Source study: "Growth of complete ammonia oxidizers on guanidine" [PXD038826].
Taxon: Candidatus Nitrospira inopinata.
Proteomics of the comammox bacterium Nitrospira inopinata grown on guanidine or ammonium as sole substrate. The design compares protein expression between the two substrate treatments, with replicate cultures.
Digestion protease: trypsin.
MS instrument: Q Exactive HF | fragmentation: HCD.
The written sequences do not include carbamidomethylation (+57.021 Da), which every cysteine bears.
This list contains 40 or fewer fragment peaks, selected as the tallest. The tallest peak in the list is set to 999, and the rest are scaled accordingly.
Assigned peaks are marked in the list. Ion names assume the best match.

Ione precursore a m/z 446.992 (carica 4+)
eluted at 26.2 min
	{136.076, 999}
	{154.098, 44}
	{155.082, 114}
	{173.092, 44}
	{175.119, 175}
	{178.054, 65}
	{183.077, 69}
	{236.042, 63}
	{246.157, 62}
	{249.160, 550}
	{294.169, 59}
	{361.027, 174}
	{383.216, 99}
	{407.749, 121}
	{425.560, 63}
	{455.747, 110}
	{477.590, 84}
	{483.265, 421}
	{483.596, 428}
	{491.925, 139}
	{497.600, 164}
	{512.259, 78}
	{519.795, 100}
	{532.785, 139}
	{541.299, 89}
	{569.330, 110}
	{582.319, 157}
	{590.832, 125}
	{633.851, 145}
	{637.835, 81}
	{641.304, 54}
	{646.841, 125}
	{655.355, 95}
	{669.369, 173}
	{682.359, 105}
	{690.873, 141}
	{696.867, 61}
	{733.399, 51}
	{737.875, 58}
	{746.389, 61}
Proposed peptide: no confident match
Observed mass: 1783.939 Da